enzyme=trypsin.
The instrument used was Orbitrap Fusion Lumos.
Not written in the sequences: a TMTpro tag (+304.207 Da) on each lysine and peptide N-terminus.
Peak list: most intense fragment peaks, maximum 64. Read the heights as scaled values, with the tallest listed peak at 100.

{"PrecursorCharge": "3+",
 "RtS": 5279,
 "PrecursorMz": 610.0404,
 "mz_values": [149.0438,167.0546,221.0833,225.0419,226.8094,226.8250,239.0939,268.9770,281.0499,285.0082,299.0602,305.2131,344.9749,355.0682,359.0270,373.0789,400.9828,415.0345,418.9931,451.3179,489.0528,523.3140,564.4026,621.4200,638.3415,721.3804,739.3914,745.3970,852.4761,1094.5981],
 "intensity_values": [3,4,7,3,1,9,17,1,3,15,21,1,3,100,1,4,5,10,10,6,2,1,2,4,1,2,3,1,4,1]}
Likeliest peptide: FAN(+0.98)TLLELGIK
Match confidence: fairly confident, 90%
Cleavages seen: 8 of 10 | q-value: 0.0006
Fragment assignments: 451.3179 y1; 852.4761 b5; 621.4200 y3; 739.3914 b4; 564.4026 y2; 721.3804 b4-H2O; 1094.5981 b7; 523.3140 b2; 638.3415 b3; 305.2131 whole tag